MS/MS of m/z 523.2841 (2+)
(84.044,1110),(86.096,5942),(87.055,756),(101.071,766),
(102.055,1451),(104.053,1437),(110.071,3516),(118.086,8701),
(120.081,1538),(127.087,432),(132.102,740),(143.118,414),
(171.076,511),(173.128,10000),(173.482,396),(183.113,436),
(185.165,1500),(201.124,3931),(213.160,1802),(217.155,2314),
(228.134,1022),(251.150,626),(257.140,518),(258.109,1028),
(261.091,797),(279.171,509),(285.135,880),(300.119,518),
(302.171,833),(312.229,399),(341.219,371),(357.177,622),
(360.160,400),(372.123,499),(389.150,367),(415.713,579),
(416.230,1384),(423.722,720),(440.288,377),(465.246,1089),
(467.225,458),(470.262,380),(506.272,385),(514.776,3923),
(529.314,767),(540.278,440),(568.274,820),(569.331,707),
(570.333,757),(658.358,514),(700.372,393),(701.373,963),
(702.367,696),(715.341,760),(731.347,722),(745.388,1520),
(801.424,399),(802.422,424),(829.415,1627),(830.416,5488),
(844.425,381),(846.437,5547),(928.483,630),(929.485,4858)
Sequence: VLVQEMEVV, 99%
Molecular formula: C46H80N10O15S
Monoisotopic mass: 1044.5525 Da
Mass error: +1.1 ppm
Share of listed intensity explained: 38%
Bond coverage: 7 of 8
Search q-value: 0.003
Species: Homo sapiens
Measured neutral mass: 1044.554 Da
Residues the ladder does not order: V1-L2
Identified fragments: y1 +V = 118.09, y2 +V = 217.16, b2 +VL = 213.16, b3 +V = 312.23, b4 +Q = 440.29, b5 +E = 569.33, b6 +M = 700.37, b7 +E = 829.42, b8 +V = 928.48, a2 = 185.17, a7 = 801.42, p-NH3++ = 514.78, internal-LVQ = 341.22, internal-VQE = 357.18, internal-MEV = 360.16, internal-QEM = 389.15, internal-LVQE = 470.26, immonium E-H2O = 84.04, immonium L/I = 86.10, immonium Q = 101.07, immonium E = 102.06, immonium M = 104.05
Apparently also in the isolation window: SLTSEIHFL, charge 2, m/z 523.78; its peaks: y1 = 132.10, b2 = 201.12, y2 = 279.17, b3 = 302.17, y3 = 416.23, y4 = 529.31, y5 = 658.36, y6 = 745.39, y7 = 846.44

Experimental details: Sampled organism(s): Homo sapiens. Sample details: run type: fraction series; strain: SK-N-MC expressing HLA-A*02:01; material: cells; health: Ewing sarcoma; treatment: interferon gamma; dose: 100 IU/mL; time: 24 h; extract: HLA class I peptides (bb7.2 immunoprecipitation); fraction: 2. The spectra come from peptides that were not subjected to protease digestion. MS2 spectra: HCD, acquired on Orbitrap Fusion.